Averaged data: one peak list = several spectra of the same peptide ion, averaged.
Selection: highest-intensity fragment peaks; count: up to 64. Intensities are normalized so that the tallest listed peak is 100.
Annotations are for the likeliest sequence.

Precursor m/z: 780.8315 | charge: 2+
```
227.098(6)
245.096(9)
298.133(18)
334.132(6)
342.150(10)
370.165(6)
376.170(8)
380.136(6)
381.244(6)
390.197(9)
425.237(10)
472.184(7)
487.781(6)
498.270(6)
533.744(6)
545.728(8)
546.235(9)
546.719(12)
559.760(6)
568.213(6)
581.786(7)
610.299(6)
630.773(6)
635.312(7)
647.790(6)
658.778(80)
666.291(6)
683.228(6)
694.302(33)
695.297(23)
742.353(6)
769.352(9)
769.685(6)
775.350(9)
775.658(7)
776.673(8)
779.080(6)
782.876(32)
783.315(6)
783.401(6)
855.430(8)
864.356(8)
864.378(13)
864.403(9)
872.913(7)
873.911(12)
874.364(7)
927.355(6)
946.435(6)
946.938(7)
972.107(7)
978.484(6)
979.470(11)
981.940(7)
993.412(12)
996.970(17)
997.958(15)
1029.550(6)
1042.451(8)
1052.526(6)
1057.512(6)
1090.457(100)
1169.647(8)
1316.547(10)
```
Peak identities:
mz,ion
245.096,b2
298.133,internal APE
342.150,b3
390.197,y3
545.728,y9^2
546.235,y9^2 isotope
658.778,y11^2
694.302,y12^2
864.378,y7
927.355,b8
993.412,y8
1090.457,y9
1316.547,y11
Likeliest peptide: (+42.01)-MAPEPEDDIMNEK
Chance of being right: 99%
Alternatives: -
Modified residues: acetylation on the N-terminus
Molecular formula: C64H101N15O26S2
Monoisotopic mass: 1559.6484 Da
Share of listed intensity explained: 43%
Backbone bonds with an ion: 8 of 12
Stretches of unproven order: I9-M10, N11-K13

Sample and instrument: Sample: Zea mays. Peptide fragmentation: CID.